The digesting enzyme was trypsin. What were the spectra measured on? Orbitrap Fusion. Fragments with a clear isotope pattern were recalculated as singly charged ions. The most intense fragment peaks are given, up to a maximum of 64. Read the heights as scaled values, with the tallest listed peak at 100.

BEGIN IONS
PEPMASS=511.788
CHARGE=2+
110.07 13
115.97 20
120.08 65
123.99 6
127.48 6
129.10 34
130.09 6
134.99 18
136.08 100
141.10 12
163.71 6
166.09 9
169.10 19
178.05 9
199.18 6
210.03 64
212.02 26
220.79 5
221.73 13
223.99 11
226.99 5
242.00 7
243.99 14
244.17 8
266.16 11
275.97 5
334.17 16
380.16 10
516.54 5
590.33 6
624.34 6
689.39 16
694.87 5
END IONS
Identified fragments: [(166.09, "y1"), (334.17, "y3"), (590.33, "b6"), (689.39, "b7"), (120.08, "imm. F"), (136.08, "imm. Y")]
Putative IDs:
1) KYAGAVVPAF	90%
Molecular formula: C50H75N11O12; Monoisotopic mass: 1021.5597 Da; Intensity explained: 38%; Backbone bonds with an ion: 3 of 9; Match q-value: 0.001; Measured neutral mass: 1021.561 Da